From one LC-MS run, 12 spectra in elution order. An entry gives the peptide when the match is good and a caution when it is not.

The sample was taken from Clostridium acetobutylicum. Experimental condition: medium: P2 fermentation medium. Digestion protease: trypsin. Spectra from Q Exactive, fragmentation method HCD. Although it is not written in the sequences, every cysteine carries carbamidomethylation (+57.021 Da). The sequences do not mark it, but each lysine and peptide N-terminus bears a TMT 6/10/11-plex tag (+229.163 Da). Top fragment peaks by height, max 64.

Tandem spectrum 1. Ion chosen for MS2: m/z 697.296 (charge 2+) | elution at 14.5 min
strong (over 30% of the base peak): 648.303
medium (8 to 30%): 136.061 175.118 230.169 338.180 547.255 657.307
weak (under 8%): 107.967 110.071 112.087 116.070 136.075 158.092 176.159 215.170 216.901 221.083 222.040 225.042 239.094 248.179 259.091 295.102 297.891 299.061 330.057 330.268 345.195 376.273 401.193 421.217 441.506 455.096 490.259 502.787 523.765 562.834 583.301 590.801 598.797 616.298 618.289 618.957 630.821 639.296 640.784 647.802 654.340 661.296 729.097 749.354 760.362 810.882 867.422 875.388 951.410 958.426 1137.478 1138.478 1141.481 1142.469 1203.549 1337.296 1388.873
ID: DSDGGVDT(+79.97)YR
How sure: confident, 99%
Modifications: phosphorylation on T8
Intensity explained: 56%
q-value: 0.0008
Source protein: DNA-directed RNA polymerase subunit beta (rpoB, Q97EG9)
Marked peaks:
112.087	imm R-17
136.075	imm Y
158.092	y1-17
175.118	y1
230.169	intact tag
338.180	y2
345.195	b1
421.217	y3-98
547.255	b3
648.303	p-98^2
661.296	b5
749.354	y7-98
760.362	b6
875.388	b7
951.410	y9-98
958.426	b8-98

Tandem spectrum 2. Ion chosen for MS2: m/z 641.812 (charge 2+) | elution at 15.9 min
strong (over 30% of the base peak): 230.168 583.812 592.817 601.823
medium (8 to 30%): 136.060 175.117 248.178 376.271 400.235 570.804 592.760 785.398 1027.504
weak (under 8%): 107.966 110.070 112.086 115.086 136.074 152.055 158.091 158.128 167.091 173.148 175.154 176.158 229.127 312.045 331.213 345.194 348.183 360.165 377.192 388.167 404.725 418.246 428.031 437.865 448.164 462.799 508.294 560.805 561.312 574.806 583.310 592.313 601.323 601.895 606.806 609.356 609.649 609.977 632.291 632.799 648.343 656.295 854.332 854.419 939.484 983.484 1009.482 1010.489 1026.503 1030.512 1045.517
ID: TS(+79.97)HSAIMAR
How sure: probable, 95%
Modifications: phosphorylation on S2
Intensity explained: 42%
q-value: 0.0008
Source protein: Phosphoenolpyruvate-protein phosphotransferase (CA_C3087, Q97EM3)
Marked peaks:
110.070	imm H
112.086	imm R-17
158.091	y1-17
175.117	y1
229.127	y2-17
230.168	intact tag
331.213	b1
348.183	b5-98^2
360.165	y3-17
377.192	y3
388.167	b5-18^2
400.235	b2-98
404.725	b6-98^2
561.312	y5
592.817	p-98^2
632.799	p-18^2
648.343	y6
785.398	y7
854.419	y8-98
939.484	b7-98

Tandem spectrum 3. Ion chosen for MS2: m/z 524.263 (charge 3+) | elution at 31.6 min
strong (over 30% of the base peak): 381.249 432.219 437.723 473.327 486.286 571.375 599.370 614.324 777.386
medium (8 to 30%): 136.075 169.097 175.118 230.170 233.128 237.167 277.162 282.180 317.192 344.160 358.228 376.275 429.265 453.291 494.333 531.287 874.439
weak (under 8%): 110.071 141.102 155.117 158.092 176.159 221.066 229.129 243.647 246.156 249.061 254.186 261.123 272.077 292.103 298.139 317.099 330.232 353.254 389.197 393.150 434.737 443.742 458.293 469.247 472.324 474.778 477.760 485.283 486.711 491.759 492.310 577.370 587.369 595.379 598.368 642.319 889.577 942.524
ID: QAGLPYT(+79.97)VDAAR
How sure: probable, 90%
Modifications: phosphorylation on T7
Intensity explained: 62%
Source protein: Acyl-CoA dehydrogenase, short-chain specific (bcd, P52042)
Marked peaks:
136.075	imm Y
158.092	y1-17
175.118	y1
229.129	y2-17
230.170	intact tag
233.128	internal PY-28
246.156	y2
261.123	internal PY
317.192	y3
330.232	a1
358.228	b1
389.197	y7-98^2
429.265	b2
432.219	y4
437.723	y8-98^2
458.293	a3
486.286	b3
486.711	y8^2
531.287	y5
571.375	a4
599.370	b4
614.324	y6-98
777.386	y7-98
874.439	y8-98
942.524	b7-98

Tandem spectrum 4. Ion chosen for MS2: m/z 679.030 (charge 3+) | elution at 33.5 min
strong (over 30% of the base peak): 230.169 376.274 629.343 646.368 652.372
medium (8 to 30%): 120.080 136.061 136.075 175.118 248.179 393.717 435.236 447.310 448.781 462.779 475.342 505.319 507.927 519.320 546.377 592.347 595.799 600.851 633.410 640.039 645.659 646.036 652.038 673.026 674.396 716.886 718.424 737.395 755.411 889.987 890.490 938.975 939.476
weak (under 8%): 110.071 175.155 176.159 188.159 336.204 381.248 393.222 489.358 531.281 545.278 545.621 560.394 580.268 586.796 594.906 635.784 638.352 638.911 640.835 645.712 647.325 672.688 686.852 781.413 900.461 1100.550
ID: KSSYLY(+79.97)YSEK
How sure: likely, 75%
Runners-up: KSSYLYYS(+79.97)EK, unlikely, 20%
The peaks do not settle the modification site.
Source protein: Histidinol dehydrogenase (hisD, Q97KI2)
Marked peaks for the first candidate:
136.075	imm Y
230.169	intact tag
376.274	y1
381.248	b3^2
462.779	b4^2
505.319	y2
519.320	b5^2
592.347	y3
640.835	b6^2
646.368	p-98^3
673.026	p-18^3
737.395	y4-18
755.411	y4

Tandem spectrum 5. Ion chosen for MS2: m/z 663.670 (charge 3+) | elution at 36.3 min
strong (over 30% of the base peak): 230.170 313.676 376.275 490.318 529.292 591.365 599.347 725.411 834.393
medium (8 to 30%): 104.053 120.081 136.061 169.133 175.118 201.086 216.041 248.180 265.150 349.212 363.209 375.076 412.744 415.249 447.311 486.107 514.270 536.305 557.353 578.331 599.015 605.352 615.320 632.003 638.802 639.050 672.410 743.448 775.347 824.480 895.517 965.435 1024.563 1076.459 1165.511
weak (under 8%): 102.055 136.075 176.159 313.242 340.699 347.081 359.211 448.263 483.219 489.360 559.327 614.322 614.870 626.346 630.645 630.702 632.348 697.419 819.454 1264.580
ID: NANPVVAEMY(+79.97)TNK
How sure: confident, 99%
Modifications: phosphorylation on Y10
Intensity explained: 53%
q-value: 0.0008
Source protein: Pyruvate:ferredoxin oxidoreductase (CA_C2229, Q97GY6)
Marked peaks:
102.055	imm E
104.053	imm M
136.075	imm Y
201.086	internal AE
216.041	imm Y(ph)
230.170	intact tag
347.081	internal MY(+79.97)-28
375.076	internal MY(+79.97)
376.275	y1
415.249	b2
483.219	y5^2
490.318	y2
529.292	b3
591.365	y3
626.346	b4
697.419	a5
725.411	b5
824.480	b6
834.393	y4
895.517	b7
965.435	y5
1024.563	b8
1076.459	y6-18
1165.511	y7
1264.580	y8

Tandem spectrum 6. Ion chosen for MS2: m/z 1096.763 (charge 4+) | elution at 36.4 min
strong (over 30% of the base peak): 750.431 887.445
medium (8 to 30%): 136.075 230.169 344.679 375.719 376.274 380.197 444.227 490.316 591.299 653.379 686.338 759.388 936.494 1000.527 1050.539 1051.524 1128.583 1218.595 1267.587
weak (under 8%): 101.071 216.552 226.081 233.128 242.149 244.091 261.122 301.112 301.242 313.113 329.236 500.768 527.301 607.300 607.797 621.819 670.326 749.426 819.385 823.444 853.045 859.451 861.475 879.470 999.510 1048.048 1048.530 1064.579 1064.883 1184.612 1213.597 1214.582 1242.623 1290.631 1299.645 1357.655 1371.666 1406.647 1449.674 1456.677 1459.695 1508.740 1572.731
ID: VM(+15.99)DPAQIQNESNPNNKLDNDDT(+79.97)YYNGEPYNK
How sure: probable, 85%
Runners-up: VM(+15.99)DPAQIQNESNPNNKLDNDDTY(+79.97)YNGEPYNK, unlikely, 15%
The peaks do not settle the modification site.
Modifications: oxidation on M2 and phosphorylation on T22
Intensity explained: 75%
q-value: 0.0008
Source protein: Probable serine/threonine-protein kinase CA_C1728 (CA_C1728, Q97IC2)
Marked peaks for the first candidate:
101.071	imm Q
136.075	imm Y
226.081	internal NE-18
230.169	intact tag
233.128	internal PY-28
242.149	internal QI
244.091	internal NE
261.122	internal PY
301.112	internal NGE
301.242	a1
329.236	b1
375.719	y4^2
376.274	y1
490.316	y2
527.301	b3-64
591.299	b3
607.300	y8^2
653.379	y3
750.431	y4
759.388	b5
823.444	b6-64
859.451	a6
879.470	y5
887.445	b6
936.494	y6
1000.527	b7
1050.539	y7
1128.583	b8
1184.612	b17^2
1213.597	y8
1242.623	b9
1290.631	b19-17^2
1357.655	y19-98^2
1371.666	b10
1406.647	y19^2
1459.695	y10-98
1508.740	b12-64
1572.731	b12

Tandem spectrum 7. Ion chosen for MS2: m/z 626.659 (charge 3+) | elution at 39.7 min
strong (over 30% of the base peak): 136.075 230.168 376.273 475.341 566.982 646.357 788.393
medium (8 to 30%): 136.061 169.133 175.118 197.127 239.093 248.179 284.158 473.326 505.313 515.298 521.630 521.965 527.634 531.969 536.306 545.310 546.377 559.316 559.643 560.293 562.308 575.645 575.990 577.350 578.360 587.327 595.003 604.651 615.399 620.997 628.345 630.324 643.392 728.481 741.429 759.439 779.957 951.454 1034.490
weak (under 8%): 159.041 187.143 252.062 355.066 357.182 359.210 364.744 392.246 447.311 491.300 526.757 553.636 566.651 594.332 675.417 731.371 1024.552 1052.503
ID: VADDTGYTLS(+79.97)AVK
How sure: confident, 99%
Modifications: phosphorylation on S10
Intensity explained: 41%
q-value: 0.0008
Source protein: Chaperone protein DnaK (dnaK, Q97LT2)
Marked peaks:
136.075	imm Y
230.168	intact tag
364.744	y5-98^2
376.273	y1
475.341	y2
515.298	b3
546.377	y3
615.399	y4-98
630.324	b4
728.481	y5-98
731.371	b5
788.393	b6
951.454	b7
1034.490	b8-18
1052.503	b8

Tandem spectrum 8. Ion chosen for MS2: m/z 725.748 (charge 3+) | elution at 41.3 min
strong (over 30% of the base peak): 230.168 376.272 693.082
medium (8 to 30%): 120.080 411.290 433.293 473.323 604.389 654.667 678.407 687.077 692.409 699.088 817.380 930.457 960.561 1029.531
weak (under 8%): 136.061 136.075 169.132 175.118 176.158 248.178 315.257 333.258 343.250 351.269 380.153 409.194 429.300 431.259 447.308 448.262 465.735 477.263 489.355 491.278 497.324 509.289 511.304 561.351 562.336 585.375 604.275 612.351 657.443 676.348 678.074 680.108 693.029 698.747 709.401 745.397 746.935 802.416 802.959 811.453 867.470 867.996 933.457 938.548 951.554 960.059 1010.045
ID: IIETS(+79.97)DTIYKPK
How sure: likely, 75%
Runners-up: IIET(+79.97)SDTIYKPK, unlikely, 20%
The peaks do not settle the modification site.
Source protein: Thioredoxin reductase (CA_C0869, Q97KP8)
Marked peaks for the first candidate:
136.075	imm Y
230.168	intact tag
315.257	a1
343.250	b1
376.272	y1
473.323	y2
497.324	y4^2
585.375	b3
604.389	y6^2
693.082	p-98^3
745.397	y8^2
746.935	y9-98^2
802.959	b10-98^2
811.453	y10-98^2
867.996	y11-98^2

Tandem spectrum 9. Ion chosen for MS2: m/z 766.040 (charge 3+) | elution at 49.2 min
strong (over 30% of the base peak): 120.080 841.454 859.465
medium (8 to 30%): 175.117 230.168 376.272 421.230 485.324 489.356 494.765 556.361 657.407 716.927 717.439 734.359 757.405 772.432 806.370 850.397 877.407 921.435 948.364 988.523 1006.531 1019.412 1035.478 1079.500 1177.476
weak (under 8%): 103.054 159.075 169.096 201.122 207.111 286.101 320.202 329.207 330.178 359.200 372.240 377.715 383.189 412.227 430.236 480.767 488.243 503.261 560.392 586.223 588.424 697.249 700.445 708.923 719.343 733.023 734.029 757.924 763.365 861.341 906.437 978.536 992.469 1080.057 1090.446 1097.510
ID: AALATDSFLSAASFQETT(+79.97)R
How sure: possible, 55%
Runners-up: AALATDSFLSAASFQET(+79.97)TR, possible, 45%
The peaks do not settle the modification site.
Source protein: DNA-directed RNA polymerase subunit beta' (rpoC, Q97EH0)
Marked peaks for the first candidate:
120.080	imm F
159.075	internal SA
175.117	y1
201.122	internal LS
230.168	intact tag
359.200	y3-98
372.240	b2
485.324	b3
488.243	y4-98
556.361	b4
586.223	y4
657.407	b5
697.249	y5-17
763.365	y6-98
772.432	b6
841.454	b7-18
850.397	y7-98
859.465	b7
861.341	y6
921.435	y8-98
948.364	y7
978.536	a8
988.523	b8-18
992.469	y9-98
1006.531	b8
1019.412	y8
1079.500	y10-98
1090.446	y9
1177.476	y10

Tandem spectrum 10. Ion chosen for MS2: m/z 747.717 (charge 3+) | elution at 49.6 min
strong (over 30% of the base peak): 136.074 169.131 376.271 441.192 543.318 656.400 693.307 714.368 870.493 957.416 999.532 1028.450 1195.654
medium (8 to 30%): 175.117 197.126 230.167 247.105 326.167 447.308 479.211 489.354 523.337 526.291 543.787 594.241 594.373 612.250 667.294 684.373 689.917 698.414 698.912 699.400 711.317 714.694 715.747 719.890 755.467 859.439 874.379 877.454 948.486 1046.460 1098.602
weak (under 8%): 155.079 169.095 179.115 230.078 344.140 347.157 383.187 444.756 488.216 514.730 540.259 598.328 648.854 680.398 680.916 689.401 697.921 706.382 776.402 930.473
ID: S(+79.97)NTVYTAPVEDVLPGITR
How sure: confident, 98%
Modifications: phosphorylation on S1
Intensity explained: 68%
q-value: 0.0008
Source protein: Enzyme of ILVE/PABC family (Branched-chain amino acid aminotransferase/4-amino-4-deoxychorismate lyase) (CA_C2226, Q97GY9)
Marked peaks:
136.074	imm Y
155.079	internal PG
169.095	internal AP
169.131	internal PV-28
175.117	y1
197.126	internal PV
230.167	intact tag
326.167	internal PVE
344.140	internal VED
441.192	internal PVED
526.291	y5-17
540.259	internal PVEDV
543.318	y5
594.241	b3-18
598.328	y11^2
612.250	b3
656.400	y6
684.373	y13^2
693.307	b4-18
711.317	b4
755.467	y7
776.402	b5-98
870.493	y8
874.379	b5
877.454	b6-98
948.486	b7-98
957.416	b6-18
999.532	y9
1028.450	b7-18
1046.460	b7
1098.602	y10
1195.654	y11

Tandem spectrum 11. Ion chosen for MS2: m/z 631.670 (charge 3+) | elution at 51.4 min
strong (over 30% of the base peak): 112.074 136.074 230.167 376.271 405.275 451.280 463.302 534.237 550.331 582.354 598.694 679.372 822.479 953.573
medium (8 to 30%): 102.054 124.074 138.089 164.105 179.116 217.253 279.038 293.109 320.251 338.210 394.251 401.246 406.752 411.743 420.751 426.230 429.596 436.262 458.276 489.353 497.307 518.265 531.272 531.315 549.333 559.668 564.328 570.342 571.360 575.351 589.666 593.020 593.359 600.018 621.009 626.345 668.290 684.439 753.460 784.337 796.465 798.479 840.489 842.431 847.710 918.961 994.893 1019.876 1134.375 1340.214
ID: DILLS(+79.97)SLYESSK
How sure: likely, 70%
Runners-up: DILLSS(+79.97)LYESSK, unlikely, 25%
The peaks do not settle the modification site.
Source protein: Transcriptional regulator, AcrR family (CA_C0019, Q97N19)
Marked peaks for the first candidate:
102.054	imm E
136.074	imm Y
230.167	intact tag
376.271	y1
458.276	b2
463.302	y2
550.331	y3
571.360	b3
679.372	y4
684.439	b4
753.460	b5-98
840.489	b6-98
842.431	y5
953.573	b7-98

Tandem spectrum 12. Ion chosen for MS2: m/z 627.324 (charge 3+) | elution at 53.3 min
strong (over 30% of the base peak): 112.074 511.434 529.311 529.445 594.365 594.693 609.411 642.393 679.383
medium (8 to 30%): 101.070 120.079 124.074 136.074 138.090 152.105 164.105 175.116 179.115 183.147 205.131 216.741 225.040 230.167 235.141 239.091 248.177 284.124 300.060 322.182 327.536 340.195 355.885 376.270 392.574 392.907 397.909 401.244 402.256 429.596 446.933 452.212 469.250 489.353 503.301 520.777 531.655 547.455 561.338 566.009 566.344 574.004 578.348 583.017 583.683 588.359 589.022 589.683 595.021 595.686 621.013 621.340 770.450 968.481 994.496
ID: IADIQTSY(+79.97)PIFFR
How sure: possible, 45%
Runners-up: IADIQTS(+79.97)YPIFFR, unlikely, 35%; IADIQT(+79.97)SYPIFFR, unlikely, 15%
The peaks do not settle the modification site.
Source protein: Probable manganese-dependent inorganic pyrophosphatase (ppaC, Q97H75)
Marked peaks for the first candidate:
101.070	imm Q
120.079	imm F
136.074	imm Y
175.116	y1
230.167	intact tag
322.182	y2
340.195	y5^2
469.250	y3
529.311	b3
642.393	b4
679.383	y5
770.450	b5